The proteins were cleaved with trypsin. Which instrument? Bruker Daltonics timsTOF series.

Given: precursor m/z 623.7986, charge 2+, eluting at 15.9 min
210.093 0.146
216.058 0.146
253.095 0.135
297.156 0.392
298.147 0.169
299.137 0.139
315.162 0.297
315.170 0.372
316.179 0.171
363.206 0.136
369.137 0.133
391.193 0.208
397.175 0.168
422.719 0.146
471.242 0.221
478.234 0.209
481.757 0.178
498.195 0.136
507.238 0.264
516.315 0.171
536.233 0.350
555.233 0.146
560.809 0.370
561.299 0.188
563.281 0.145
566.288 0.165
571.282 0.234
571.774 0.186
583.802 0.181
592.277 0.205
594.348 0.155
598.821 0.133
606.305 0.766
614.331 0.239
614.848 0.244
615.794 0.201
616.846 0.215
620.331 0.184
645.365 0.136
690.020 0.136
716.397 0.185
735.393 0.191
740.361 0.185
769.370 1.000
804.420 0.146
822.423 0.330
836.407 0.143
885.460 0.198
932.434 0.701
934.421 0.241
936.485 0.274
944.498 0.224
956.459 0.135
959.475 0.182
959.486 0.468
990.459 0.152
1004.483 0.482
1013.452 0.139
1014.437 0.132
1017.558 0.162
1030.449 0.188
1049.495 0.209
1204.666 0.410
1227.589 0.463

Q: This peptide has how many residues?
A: Peptide length = 11 residues.

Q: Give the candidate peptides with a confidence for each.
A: DKAYYVGTDSK
Match probability: 99%

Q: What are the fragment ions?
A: 297.156 = b(3)-H2O; 315.170 = b(3); 478.234 = b(4); 507.238 = y(5); 566.288 = y(10)^2+; 606.305 = y(6); 740.361 = b(6); 769.370 = y(7); 932.434 = y(8); 1013.452 = b(9)

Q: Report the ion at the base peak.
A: At m/z 769.370: y(7), corresponding to the last 7 residues (YVGTDSK), charge 1+.

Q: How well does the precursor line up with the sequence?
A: The m/z should be 623.8011 in theory, so the error is -4.1 ppm.